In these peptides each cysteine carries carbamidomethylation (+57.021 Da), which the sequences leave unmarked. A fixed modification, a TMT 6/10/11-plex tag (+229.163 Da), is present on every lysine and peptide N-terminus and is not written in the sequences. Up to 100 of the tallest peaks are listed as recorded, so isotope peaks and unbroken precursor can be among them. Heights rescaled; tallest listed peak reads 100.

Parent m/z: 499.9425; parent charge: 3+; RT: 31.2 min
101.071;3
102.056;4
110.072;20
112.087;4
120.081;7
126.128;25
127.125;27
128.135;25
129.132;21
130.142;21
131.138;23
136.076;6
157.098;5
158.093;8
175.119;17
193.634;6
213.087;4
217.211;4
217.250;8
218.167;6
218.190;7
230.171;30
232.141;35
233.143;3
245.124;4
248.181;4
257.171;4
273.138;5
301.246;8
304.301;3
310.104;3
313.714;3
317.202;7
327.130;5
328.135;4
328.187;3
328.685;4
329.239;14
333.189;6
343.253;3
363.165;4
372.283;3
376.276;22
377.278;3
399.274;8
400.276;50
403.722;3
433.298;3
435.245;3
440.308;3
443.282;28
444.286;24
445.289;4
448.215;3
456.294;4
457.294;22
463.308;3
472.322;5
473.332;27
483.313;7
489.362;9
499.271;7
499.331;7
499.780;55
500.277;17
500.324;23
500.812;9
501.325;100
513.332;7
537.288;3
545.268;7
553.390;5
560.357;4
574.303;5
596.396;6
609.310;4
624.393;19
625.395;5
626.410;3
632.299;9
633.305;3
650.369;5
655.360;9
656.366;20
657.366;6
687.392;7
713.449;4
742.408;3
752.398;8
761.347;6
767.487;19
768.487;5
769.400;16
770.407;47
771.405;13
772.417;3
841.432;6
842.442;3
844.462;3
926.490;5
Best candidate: SPPLLESPDASR
Reliability: very likely
Other candidates: none
Modifications: only the fixed ones | Molecular formula: C62[13C]4H109N16[15N]O22 | Mass error: +1.3 ppm | Share of listed intensity explained: 26% | From protein: Sorting nexin-17 (Snx17, Q6AYS6) | Position in protein: 415-426 | Taxon: Rattus norvegicus | Observed mass: 1496.806 Da | Residues the ladder does not order: P2-L4, A10-S11
Fragment assignments:
ion	m/z
immonium E	102.056
immonium R-NH3	112.087
reporter ion	126.128
reporter ion	127.125
reporter ion	128.135
reporter ion	129.132
reporter ion	130.142
reporter ion	131.138
y1-NH3	158.093
y1	175.119
whole tag	230.171
y2-NH3	245.124
y5 2+	273.138
b1	317.202
y3	333.189
y4	448.215
a3	483.313
y5	545.268
a4	596.396
b4	624.393
b4 isotope	625.395
y6	632.299
y6 isotope	633.305
y7	761.347

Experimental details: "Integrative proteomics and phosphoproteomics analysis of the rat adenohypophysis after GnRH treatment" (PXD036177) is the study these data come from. The origin of the sample is Rattus norvegicus. Sample conditions: material: adenohypophysis; multiplexed conditions: negative control and GnRH (gonadorelin) treated. The peptides come from proteins digested with trypsin. Tandem mass spectra were obtained on Q Exactive HF by means of HCD fragmentation.